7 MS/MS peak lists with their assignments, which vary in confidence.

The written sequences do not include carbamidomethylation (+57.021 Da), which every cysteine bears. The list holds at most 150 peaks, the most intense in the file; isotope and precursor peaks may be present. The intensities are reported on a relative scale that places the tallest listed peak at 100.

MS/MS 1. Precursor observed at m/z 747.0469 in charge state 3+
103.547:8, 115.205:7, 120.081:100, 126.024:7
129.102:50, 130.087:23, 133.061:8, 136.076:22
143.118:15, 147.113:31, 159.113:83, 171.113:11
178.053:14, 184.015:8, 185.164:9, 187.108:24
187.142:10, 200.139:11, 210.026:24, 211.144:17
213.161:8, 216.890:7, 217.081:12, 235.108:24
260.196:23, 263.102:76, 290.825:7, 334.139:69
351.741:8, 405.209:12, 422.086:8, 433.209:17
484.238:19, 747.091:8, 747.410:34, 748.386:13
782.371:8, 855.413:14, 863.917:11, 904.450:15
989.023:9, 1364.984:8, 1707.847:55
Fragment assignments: 147.113 (y1) | 260.196 (y2) | 187.142 (y3++) | 1707.847 (y14) | 989.023 (y17++) | 263.102 (b2) | 334.139 (b3) | 433.209 (b4) | 129.102 (y1-H2O) | 130.087 (y1-NH3) | 235.108 (a2) | 405.209 (a4) | 143.118 (internal AV-CO) | 171.113 (internal AV) | 185.164 (internal VL-CO) | 213.161 (internal VL) | 217.081 (internal TD) | 120.081 (imm(F)) | 136.076 (imm(Y))
Possible sequences: {"FDAVVLATDHDKFDYELIK": "90%"}
Theoretical neutral mass: 2238.1208 Da

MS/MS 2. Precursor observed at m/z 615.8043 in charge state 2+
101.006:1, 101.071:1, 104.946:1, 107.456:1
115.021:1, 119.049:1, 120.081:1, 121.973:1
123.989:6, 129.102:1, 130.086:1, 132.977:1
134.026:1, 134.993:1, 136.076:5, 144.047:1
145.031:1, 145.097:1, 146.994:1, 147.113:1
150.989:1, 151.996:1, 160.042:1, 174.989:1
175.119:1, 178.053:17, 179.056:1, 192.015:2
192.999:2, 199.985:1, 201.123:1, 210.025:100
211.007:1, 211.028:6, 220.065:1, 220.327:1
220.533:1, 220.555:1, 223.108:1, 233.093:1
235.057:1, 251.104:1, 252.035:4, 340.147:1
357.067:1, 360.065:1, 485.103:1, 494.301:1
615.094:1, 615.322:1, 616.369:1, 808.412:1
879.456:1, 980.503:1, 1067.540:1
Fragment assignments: 147.113 (y1) | 494.301 (y4) | 808.412 (y7) | 879.456 (y8) | 980.503 (y9) | 1067.540 (y10) | 251.104 (b2) | 129.102 (y1-H2O) | 130.086 (y1-NH3) | 233.093 (b2-H2O) | 223.108 (a2) | 101.071 (imm(Q)) | 120.081 (imm(F)) | 136.076 (imm(Y))
Possible sequences: {"YSTADAQFSIK": "60%"}

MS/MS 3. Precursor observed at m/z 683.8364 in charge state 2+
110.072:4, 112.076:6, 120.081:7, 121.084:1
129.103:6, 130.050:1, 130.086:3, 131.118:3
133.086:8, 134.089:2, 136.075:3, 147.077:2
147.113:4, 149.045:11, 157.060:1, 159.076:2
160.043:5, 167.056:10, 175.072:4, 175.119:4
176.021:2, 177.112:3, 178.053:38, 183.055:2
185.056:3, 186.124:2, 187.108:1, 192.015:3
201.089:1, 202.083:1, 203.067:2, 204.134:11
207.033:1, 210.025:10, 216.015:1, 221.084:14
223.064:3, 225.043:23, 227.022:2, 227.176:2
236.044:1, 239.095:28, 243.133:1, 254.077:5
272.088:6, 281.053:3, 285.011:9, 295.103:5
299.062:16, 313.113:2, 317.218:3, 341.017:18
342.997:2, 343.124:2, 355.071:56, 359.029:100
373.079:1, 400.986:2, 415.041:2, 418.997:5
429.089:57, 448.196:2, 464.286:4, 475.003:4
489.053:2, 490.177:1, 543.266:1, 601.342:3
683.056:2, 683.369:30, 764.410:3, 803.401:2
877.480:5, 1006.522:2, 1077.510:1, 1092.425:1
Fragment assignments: 147.113 (y1) | 204.134 (y2) | 317.218 (y3) | 464.286 (y4) | 601.342 (y5) | 764.410 (y6) | 877.480 (y7) | 1006.522 (y8) | 203.067 (b2) | 490.177 (b5) | 129.103 (y1-H2O) | 130.086 (y1-NH3) | 186.124 (y2-H2O) | 187.108 (y2-NH3) | 185.056 (b2-H2O) | 272.088 (b3-H2O) | 343.124 (b4-H2O) | 175.072 (a2) | 110.072 (imm(H)) | 120.081 (imm(F)) | 136.075 (imm(Y)) | 121.084 (imm(F) M+1)
Possible sequences: {"DSSAELYHFIGK": "90%"}
Theoretical neutral mass: 1365.6565 Da

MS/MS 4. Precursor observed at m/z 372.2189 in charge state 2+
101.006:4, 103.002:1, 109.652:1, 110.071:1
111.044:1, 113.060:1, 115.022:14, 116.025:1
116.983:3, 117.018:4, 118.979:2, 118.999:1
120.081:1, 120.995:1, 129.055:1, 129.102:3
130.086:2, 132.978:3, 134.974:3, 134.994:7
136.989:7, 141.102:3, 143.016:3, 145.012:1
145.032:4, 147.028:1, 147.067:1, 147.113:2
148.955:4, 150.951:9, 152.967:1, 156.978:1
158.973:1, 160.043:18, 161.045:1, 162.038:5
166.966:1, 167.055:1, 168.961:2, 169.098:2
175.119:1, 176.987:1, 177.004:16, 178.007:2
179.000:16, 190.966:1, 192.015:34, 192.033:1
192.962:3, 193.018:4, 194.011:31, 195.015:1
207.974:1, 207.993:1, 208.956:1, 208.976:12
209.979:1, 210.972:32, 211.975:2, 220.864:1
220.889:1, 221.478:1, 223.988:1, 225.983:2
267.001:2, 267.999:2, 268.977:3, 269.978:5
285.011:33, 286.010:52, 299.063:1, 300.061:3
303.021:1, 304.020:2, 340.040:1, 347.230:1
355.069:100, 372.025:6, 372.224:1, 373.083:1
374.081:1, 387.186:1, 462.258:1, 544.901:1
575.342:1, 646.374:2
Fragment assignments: 147.113 (y1) | 347.230 (y3) | 462.258 (y4) | 575.342 (y5) | 646.374 (y6) | 169.098 (b2) | 129.102 (y1-H2O) | 130.086 (y1-NH3) | 141.102 (a2)
Possible sequences: {"PALDSLK": "90%"}
Theoretical neutral mass: 742.4225 Da

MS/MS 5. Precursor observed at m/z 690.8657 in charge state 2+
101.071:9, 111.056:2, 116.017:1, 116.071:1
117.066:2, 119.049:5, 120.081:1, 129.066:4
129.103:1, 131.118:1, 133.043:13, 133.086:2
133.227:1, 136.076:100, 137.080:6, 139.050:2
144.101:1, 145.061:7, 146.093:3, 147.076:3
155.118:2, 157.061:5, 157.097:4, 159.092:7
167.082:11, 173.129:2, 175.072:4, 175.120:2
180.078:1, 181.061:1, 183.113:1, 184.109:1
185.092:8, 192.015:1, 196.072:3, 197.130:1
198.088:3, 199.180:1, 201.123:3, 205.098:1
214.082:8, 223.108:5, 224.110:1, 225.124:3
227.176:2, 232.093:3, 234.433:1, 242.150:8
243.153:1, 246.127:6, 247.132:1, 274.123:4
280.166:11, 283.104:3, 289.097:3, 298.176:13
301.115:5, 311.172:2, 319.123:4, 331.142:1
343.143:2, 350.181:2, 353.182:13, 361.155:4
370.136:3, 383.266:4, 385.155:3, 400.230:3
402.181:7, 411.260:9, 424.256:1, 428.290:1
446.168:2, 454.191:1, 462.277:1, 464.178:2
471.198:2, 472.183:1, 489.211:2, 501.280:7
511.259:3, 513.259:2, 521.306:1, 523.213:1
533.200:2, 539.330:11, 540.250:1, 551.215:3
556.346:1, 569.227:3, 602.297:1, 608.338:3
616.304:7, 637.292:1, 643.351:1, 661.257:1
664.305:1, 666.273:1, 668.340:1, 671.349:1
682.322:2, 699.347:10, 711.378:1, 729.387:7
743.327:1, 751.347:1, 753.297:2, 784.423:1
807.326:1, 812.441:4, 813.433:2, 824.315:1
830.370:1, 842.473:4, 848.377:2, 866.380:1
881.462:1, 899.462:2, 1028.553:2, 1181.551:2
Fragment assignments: 175.120 (y1) | 400.230 (y3) | 501.280 (y4) | 616.304 (y5) | 729.387 (y6) | 842.473 (y7) | 1028.553 (y8) | 225.124 (b2) | 353.182 (b3) | 711.378 (y6-H2O) | 197.130 (a2) | 101.071 (imm(Q)) | 159.092 (imm(W))
Possible sequences: {"[Gln->pyro-Glu]-QLQWLIDTPQR": "90%"}
Theoretical neutral mass: 1379.7197 Da

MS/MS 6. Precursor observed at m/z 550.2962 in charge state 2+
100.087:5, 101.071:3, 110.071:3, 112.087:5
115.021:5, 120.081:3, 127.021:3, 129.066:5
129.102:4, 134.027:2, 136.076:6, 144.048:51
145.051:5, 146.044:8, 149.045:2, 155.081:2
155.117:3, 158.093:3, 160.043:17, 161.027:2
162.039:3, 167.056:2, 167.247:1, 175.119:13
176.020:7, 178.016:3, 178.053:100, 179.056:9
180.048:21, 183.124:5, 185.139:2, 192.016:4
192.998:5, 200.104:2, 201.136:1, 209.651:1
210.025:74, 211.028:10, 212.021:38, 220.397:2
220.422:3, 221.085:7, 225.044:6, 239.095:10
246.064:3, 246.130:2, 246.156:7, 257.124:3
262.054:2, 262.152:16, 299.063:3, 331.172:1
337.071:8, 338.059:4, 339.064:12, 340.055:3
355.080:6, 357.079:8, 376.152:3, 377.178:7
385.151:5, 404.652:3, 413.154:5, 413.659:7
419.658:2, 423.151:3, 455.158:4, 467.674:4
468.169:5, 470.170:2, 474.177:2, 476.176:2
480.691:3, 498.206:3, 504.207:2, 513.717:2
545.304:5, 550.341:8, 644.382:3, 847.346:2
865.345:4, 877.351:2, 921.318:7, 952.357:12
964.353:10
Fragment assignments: 175.119 (y1) | 246.156 (y2) | 545.304 (y5) | 644.382 (y6) | 129.066 (b2) | 200.104 (b3) | 257.124 (b4) | 158.093 (y1-NH3) | 101.071 (a2) | 112.087 (imm(R-NH3))
Possible sequences: {"GAAGAQVIADAR": "90%"}
Theoretical neutral mass: 1098.5782 Da

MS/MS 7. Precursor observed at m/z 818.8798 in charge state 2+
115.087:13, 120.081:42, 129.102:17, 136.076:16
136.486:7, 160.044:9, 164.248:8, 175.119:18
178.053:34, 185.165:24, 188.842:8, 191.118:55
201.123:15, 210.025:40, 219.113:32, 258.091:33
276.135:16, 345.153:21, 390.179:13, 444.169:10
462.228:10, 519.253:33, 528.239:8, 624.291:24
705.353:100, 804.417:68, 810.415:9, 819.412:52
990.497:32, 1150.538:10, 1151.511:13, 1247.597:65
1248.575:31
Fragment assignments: 175.119 (y1) | 462.228 (y4) | 519.253 (y5) | 705.353 (y7) | 804.417 (y8) | 990.497 (y9) | 1150.538 (y10) | 1247.597 (y11) | 624.291 (y11++) | 219.113 (b2) | 276.135 (b3) | 390.179 (b4) | 191.118 (a2) | 258.091 (internal PC) | 444.169 (internal PCW) | 120.081 (imm(F))
Possible sequences: {"AFGNPCWVSVGSAER": "99%"}
Theoretical neutral mass: 1635.7464 Da

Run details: The digesting enzyme was trypsin. Note that the instrument was Orbitrap Fusion. Where isotope peaks gave a fragment's charge, it was converted to its singly charged m/z.